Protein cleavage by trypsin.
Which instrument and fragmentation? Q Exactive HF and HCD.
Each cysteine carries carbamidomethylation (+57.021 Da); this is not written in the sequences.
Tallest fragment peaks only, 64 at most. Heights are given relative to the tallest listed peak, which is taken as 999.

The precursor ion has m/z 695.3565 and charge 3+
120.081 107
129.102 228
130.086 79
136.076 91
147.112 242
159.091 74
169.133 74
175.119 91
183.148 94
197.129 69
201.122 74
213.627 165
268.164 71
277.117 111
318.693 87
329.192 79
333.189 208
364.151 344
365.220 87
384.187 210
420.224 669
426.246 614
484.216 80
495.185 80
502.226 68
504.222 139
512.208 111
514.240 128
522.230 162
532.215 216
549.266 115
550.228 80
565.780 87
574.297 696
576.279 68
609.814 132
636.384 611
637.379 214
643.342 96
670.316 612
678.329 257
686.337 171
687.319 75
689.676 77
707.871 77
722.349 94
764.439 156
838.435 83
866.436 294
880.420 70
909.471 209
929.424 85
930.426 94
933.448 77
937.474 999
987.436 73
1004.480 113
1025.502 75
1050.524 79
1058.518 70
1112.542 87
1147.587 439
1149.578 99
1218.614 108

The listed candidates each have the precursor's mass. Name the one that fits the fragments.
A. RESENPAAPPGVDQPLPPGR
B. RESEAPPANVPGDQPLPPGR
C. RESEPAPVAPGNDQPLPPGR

The peptide is RESEPAPVAPGNDQPLPPGR (C).

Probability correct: 0.99
Explained peaks: y1 at 175.119, y3 at 329.192, y4 at 426.246, y4++ at 213.627, y6 at 636.384, y6++ at 318.693, y7 at 764.439, y10 at 1050.524, y11 at 1147.587, y11++ at 574.297, y12 at 1218.614, y12++ at 609.814, y14++ at 707.871, b4 at 502.226, b6 at 670.316, b7++ at 384.187, b8 at 866.436, b9 at 937.474, y11-NH3++ at 565.780, b4-H2O at 484.216, prec-NH3+++ at 689.676, internal PV-CO at 169.133, internal PV at 197.129, internal APV at 268.164, internal PAPV at 365.220, internal PGNDQ at 512.208